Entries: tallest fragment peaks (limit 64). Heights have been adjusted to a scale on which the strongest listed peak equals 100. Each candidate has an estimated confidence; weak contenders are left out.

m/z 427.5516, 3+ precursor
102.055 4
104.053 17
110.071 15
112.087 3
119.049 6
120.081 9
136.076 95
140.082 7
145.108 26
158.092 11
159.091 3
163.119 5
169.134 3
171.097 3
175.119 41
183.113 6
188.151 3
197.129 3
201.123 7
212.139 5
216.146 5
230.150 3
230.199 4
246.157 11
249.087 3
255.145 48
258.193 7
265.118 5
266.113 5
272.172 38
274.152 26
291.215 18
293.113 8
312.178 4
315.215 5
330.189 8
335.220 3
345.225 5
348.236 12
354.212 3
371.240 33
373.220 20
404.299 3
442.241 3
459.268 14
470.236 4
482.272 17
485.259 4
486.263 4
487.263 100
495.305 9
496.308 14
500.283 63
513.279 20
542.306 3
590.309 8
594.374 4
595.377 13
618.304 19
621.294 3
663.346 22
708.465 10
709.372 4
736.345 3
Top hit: [iTRAQ4plex]-EVNMYEVPR 99%
Calculated monoisotopic mass: 1279.6353 Da | Mass error: -1.8 ppm | Matched intensity: 73% | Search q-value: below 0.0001 | Precursor neutral mass: 1279.633 Da | Order taken from the database: none
Marked peaks: 175.119 = y1, 272.172 = y2, 371.240 = y3, 500.283 = y4, 663.346 = y5, 274.152 = b1, 373.220 = b2, 487.263 = b3, 618.304 = b4, 158.092 = y1-NH3, 255.145 = y2-NH3, 354.212 = y3-NH3, 482.272 = y4-H2O, 470.236 = b3-NH3, 246.157 = a1, 345.225 = a2, 459.268 = a3, 590.309 = a4, 169.134 = int(VP-CO), 197.129 = int(VP), 265.118 = int(YE-CO), 293.113 = int(YE), 102.055 = Imm-E, 104.053 = Imm-M, 112.087 = Imm-R-NH3, 136.076 = Imm-Y, 145.108 = intact tag

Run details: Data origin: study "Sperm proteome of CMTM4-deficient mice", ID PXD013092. The sample analysed here came from Mus musculus. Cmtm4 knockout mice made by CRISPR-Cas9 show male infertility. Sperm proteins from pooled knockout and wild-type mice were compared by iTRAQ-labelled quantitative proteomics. Sample details: material: sperm; itraq mix: Cmtm4 knockout and wild type. Digested with trypsin. For these measurements the instrument was Q Exactive.